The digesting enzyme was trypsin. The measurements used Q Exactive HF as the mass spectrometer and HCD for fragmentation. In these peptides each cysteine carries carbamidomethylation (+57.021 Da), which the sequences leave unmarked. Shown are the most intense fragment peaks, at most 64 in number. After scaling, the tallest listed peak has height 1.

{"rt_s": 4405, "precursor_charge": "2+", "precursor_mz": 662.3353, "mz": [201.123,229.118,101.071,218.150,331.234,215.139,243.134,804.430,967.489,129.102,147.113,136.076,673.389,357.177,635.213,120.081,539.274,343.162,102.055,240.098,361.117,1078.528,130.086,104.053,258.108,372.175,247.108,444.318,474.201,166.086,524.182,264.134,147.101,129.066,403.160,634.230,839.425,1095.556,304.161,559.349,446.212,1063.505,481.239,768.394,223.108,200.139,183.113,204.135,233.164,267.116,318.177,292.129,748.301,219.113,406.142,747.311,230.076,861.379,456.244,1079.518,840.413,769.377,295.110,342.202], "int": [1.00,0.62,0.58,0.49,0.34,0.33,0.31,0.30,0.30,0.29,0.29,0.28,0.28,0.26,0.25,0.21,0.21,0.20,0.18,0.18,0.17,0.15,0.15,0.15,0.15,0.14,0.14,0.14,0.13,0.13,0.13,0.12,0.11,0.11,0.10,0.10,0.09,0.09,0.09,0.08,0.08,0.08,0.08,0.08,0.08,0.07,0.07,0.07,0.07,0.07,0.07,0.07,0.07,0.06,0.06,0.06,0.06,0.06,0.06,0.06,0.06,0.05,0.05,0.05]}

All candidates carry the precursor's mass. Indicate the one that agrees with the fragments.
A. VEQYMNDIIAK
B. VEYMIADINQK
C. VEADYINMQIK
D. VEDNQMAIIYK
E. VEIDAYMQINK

A fits best. Matched b and y ion counts: 11 for A, 3 for B, 3 for C, 3 for D and 5 for E.

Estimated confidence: 99%
Fragment matches: imm(Q) (101.07); imm(E) (102.06); imm(M) (104.05); y1-H2O (129.10); y1-NH3 (130.09); imm(Y) (136.08); y1 (147.11); y2-H2O (200.14); a2 (201.12); y2 (218.15); b2 (229.12); int ND (230.08); int EQ-H2O (240.10); int EQ (258.11); int QY-CO (264.13); int YM-CO (267.12); int QY (292.13); int YM (295.11); y3 (331.23); int DII (342.20); int NDI (343.16); b3 (357.18); int MND (361.12); y4 (444.32); int NDII (456.24); int MNDI (474.20); int YMND (524.18); y9-H2O^2 (539.27); y5 (559.35); y6 (673.39); b6-H2O (747.31); b6-NH3 (748.30); y7 (804.43); y8 (967.49); y9-NH3 (1078.53); y9 (1095.56)
Apparently also in the isolation window: LEELASSLYNGK [z=2] - y2 (204.14); b2 (243.13); y3 (318.18); b3 (372.18); y4 (481.24); y8 (839.43)